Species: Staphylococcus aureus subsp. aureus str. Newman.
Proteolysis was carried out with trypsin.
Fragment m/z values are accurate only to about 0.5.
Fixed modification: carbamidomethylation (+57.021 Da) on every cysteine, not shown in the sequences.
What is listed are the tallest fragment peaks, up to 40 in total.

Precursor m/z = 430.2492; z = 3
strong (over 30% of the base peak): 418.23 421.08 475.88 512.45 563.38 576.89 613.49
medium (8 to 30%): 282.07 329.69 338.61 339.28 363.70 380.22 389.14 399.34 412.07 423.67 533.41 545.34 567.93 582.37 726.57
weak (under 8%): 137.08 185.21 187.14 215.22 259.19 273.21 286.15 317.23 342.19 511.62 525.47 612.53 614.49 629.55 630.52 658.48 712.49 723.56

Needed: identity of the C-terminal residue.
Arginine, written R.

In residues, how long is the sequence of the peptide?
11 residues long.

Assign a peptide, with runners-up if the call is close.
K(+8)SDSHITILTR(+10) (very strong, 99%)

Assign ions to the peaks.
mz,ion
185.21,y1
273.21,b5-H2O 2+
282.07,b5 2+
286.15,y2
338.61,b6 2+
339.28,b3
363.70,y6 2+
380.22,b7-H2O 2+
389.14,b7 2+
399.34,y3
475.88,y8 2+
512.45,y4
533.41,y9 2+
545.34,b5-H2O
563.38,b5
567.93,y10-H2O 2+
576.89,y10 2+
613.49,y5
614.49,y5 isotope
658.48,b6-H2O
726.57,y6

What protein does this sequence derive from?
Epimerase family protein SAV0769 (SAV0769, Q99VK8), residues 23 to 33.

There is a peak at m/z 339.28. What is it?
The ion b3 accounts for m/z 339.28: the first 3 residues (KSD), charge 1+.

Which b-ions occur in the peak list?
b3, b5, b6 and b7.

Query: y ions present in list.
y1, y2, y3, y4, y5, y6, y8, y9 and y10.